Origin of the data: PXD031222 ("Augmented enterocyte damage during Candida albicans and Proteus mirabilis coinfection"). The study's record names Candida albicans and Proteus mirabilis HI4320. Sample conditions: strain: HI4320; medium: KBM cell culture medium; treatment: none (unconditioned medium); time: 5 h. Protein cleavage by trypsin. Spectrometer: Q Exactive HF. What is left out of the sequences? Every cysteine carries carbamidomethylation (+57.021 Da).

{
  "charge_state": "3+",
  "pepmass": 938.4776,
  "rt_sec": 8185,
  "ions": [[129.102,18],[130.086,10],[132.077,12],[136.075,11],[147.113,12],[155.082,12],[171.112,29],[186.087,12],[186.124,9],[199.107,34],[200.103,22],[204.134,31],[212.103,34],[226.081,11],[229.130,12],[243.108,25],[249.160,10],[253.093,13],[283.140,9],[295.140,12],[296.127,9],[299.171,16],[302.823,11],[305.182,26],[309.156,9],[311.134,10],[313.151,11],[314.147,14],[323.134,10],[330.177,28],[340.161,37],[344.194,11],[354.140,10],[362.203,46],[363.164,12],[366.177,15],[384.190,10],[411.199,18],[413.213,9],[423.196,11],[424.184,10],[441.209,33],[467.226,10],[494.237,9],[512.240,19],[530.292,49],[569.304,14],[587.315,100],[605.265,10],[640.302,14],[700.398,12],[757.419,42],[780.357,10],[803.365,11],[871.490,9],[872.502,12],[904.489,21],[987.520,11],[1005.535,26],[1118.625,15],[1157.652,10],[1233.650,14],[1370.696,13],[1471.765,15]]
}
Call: TPNQAQYIANIQTHDITFGIGPAGTGK, confident, 99%
Calculated monoisotopic mass: 2812.4144 Da | Error: -1.2 ppm | Intensity explained: 84% | Backbone bonds with an ion: 19 of 26 | Observed mass: 2812.411 Da | Residues the ladder does not order: T1-P2, A5-Q6, I8-Q12, P22-A23
Peak labels: y1-H2O 129.102, y1-NH3 130.086, Imm-Y 136.075, y1 147.113, GP internal 155.082, a2 171.112, AN internal 186.087, y2-H2O 186.124, b2 199.107, QA internal 200.103, y2 204.134, PN internal 212.103, NQ internal 243.108, HD internal 253.093, GPAG internal 283.140, b3-H2O 295.140, b3-NH3 296.127, IAN internal 299.171, y3 305.182, b3 313.151, NQA internal 314.147, PNQ internal 340.161, y4-H2O 344.194, THD internal 354.140, y4 362.203, AQY internal 363.164, HDI internal 366.177, PAGTG internal 384.190, PNQA internal 411.199, a4 413.213, b4-H2O 423.196, b4-NH3 424.184, b4 441.209, THDI internal 467.226, b5-H2O 494.237, y6 530.292, y7-H2O 569.304, y7 587.315, b6 640.302, y8 700.398, y9 757.419, b7 803.365, y10 904.489, y11-H2O 987.520, y11 1005.535, y12 1118.625, y13 1233.650, y14 1370.696, y15 1471.765